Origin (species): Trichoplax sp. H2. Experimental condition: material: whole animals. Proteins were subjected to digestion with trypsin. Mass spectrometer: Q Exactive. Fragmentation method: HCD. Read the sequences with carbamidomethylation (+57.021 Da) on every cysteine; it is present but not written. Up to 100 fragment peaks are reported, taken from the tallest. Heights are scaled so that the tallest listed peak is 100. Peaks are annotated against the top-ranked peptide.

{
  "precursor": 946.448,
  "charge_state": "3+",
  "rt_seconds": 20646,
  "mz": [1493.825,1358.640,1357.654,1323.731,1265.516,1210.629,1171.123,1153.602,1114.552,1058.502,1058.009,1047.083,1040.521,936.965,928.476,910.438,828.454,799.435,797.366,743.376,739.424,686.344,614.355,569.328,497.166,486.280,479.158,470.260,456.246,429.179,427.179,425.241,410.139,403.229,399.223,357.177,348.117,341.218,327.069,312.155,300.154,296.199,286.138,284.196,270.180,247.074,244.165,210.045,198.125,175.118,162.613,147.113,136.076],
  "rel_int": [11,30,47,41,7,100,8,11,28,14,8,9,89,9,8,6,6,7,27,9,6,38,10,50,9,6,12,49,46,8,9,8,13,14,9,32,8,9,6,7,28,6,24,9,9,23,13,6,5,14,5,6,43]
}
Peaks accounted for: y1 +R = 175.12 | y3 +ID = 403.23 | y6 +PAD = 686.34 | y7 +I = 799.44 | y8 +E = 928.48 | y12 = 1357.65 | y13(2+) +K = 743.38 | y19(2+) = 1058.01 | y20(2+) +I = 1114.55 | b2 +MD = 247.07 | b3 +Y = 410.14 | b4 +S = 497.17 | b4-H2O = 479.16 | int(GDL) = 286.14 | int(IIN) = 341.22 | int(INE) = 357.18 | immonium Y = 136.08 | y19(2+) 13C = 1058.50
Putative peptide: MDYSIINEGDLTKPCTAEIPADIDR [very strong]
Modified residues: only the fixed ones | Elemental formula: C120H193N31O44S2 | Theoretical neutral mass: 2836.3259 Da | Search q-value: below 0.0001 | From protein: Methyltransferase type 11 domain-containing protein (TRIADDRAFT_57054, B3S0H9) | Observed mass: 2836.322 Da | Order not fixed by the main ion series: M1-D2, N7-T12, P14-A17, P20-D22, I23-D24
Apparently also in the isolation window: IADVAVIGIPDVDAGELPK (2+, m/z 946.52): y1 = 147.11 | y2 = 244.17 | b3 = 300.15 | b4 = 399.22 | b5 = 470.26 | b6 = 569.33 | y6 = 614.36 | y8 = 828.45 | y12 = 1210.63 | y15 = 1493.83